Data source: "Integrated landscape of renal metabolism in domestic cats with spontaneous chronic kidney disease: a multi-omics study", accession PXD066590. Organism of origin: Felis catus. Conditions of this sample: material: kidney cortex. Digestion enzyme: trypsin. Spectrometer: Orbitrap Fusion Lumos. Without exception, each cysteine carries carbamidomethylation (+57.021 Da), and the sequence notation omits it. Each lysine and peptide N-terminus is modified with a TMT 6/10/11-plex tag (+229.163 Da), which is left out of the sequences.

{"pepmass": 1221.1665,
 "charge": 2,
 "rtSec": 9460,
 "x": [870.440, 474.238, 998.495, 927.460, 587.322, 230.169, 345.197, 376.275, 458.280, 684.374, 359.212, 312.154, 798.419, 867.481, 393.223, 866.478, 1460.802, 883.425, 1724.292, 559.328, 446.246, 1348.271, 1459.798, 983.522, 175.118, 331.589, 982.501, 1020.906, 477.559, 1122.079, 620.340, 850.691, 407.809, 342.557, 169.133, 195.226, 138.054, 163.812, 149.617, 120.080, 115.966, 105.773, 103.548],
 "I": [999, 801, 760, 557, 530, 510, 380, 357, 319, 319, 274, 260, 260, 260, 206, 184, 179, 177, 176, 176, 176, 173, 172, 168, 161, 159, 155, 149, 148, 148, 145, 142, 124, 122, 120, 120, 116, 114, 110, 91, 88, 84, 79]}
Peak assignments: y1 +K 376.275 | y3 +ED 620.340 | y5 +FV 866.478 | b1 +D 345.197 | b2 +E 474.238 | b3 +L 587.322 | b4 +P 684.374 | b6 +AD 870.440 | b7 +L 983.522 | b12 1460.802 | a2 446.246 | a3 559.328 | imm. F 120.080 | whole tag 230.169
Best hit: DELPADLPPLAVDFVEDK
Match probability: 99%
Mods: only the fixed ones
Elemental formula: C106[13C]8H179N21[15N]2O35
Precursor mass error: +1.7 ppm
Share of listed intensity explained: 47%
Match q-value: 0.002
Protein: Albumin (ALB, P49064)
Position in protein: 320-337
Organism: Felis catus
Order not shown by the fragments: A5-D6, P8-V12, F14-V15, E16-D17